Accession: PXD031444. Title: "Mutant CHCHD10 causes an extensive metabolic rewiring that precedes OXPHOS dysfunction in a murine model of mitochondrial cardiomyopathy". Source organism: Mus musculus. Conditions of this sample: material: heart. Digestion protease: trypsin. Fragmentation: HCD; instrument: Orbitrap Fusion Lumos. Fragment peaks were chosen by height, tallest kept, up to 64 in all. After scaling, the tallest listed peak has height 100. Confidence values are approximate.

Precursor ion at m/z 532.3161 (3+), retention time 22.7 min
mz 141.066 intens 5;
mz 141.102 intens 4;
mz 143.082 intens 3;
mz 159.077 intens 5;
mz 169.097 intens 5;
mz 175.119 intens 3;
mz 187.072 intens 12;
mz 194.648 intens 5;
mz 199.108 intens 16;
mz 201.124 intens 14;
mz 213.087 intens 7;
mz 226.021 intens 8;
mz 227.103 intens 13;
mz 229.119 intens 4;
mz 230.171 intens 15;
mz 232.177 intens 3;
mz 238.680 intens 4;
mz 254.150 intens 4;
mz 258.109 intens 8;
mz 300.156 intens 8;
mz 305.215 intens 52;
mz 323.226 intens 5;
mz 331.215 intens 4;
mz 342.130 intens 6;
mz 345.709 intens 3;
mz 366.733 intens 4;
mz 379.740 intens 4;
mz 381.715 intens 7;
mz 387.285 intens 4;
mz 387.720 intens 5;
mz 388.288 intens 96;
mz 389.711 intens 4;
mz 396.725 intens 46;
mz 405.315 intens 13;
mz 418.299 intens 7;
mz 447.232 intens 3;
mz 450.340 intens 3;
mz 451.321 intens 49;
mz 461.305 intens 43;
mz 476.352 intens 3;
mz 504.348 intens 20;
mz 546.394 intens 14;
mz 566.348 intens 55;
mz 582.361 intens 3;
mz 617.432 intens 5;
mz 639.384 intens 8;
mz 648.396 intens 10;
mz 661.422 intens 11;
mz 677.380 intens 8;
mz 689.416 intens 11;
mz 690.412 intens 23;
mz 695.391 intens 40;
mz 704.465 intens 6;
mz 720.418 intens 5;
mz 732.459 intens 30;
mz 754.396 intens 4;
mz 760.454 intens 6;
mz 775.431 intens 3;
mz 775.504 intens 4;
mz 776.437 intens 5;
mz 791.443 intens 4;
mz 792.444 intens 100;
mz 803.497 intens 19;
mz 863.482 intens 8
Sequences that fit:
#1 ADIK(+304.21)APEDK(+304.21) (prob. 99%)
Molecular formula: C58[13C]14H121N13[15N]4O22; Calculated mass: 1593.9223 Da; Backbone bonds with an ion: 7 of 8; Species: Mus musculus
Fragment ions: [(451.321, "y1 +K(+304.21)"), (566.348, "y2 +D"), (695.391, "y3 +E"), (792.444, "y4 +P"), (396.725, "y4^2+"), (863.482, "y5 +A"), (648.396, "y6^2+ +K(+304.21)"), (187.072, "b2 +AD"), (300.156, "b3 +I"), (732.459, "b4 +K(+304.21)"), (366.733, "b4^2+"), (803.497, "b5 +A"), (677.380, "y3-H2O"), (387.720, "y4-H2O^2+"), (639.384, "y6-H2O^2+"), (159.077, "a2"), (704.465, "a4"), (775.504, "a5"), (141.102, "int(AP-CO)"), (169.097, "int(AP)"), (199.108, "int(PE-CO)"), (201.124, "int(DI-CO)"), (227.103, "int(PE)"), (229.119, "int(DI)"), (342.130, "int(PED)"), (476.352, "int(K(+304.21)A-CO)"), (504.348, "int(K(+304.21)A)"), (546.394, "int(IK(+304.21))"), (617.432, "int(IK(+304.21)A)"), (661.422, "int(DIK(+304.21))"), (305.215, "tag ion")]